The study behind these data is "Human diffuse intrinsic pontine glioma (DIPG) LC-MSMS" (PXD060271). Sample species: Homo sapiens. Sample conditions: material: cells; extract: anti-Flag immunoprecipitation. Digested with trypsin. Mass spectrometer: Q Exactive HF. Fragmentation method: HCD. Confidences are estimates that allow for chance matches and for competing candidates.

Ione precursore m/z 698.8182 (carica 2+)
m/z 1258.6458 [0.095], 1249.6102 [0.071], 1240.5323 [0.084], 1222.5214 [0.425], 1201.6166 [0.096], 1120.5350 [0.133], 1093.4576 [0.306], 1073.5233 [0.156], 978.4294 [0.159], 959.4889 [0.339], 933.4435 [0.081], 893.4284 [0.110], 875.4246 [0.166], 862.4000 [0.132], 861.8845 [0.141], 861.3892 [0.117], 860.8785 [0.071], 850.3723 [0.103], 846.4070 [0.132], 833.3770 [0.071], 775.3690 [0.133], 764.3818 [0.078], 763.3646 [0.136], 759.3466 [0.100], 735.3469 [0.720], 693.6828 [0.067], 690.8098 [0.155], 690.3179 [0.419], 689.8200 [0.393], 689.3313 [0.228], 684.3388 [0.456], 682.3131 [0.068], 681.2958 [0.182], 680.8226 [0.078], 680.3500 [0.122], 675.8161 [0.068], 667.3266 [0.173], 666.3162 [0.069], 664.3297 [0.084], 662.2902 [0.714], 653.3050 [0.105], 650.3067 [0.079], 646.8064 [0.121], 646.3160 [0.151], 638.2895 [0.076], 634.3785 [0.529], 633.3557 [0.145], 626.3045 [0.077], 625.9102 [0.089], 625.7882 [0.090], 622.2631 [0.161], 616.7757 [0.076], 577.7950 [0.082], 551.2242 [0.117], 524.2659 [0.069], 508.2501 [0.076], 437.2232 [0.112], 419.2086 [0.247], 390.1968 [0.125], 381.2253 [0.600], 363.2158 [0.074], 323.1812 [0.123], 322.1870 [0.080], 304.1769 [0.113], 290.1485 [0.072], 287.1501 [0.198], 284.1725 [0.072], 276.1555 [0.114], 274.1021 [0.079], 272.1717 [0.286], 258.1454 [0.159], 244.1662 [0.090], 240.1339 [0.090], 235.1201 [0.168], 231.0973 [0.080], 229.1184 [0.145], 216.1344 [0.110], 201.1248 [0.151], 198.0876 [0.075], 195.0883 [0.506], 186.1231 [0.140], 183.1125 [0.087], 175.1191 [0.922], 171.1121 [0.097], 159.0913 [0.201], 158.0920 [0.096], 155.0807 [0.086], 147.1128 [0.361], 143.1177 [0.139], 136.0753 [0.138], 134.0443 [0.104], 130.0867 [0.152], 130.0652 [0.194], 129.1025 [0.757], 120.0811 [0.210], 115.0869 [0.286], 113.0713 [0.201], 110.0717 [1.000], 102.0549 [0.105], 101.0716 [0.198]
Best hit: FRDQDLASC[Propionamide]DR - probable
Molecular formula: C56H89N19O21S
Theoretical neutral mass: 1395.6201 Da
Precursor mass error: +1.2 ppm
Explained intensity: 28%
Protein match: Putative RNA-binding protein Luc7-like 2 (LUC7L2, Q9Y383)
Taxon: Homo sapiens
Identified fragments:
mz,ion
101.0716,immonium Q
120.0811,immonium F
158.0920,y1-NH3
175.1191,y1
287.1501,b2-NH3
290.1485,y2
304.1769,b2
419.2086,b3
551.2242,y4
616.7757,y10-NH3^2+
622.2631,y5
662.2902,b5
735.3469,y6
775.3690,b6
846.4070,b7
850.3723,y7
933.4435,b8
978.4294,y8
1093.4576,y9
1222.5214,b10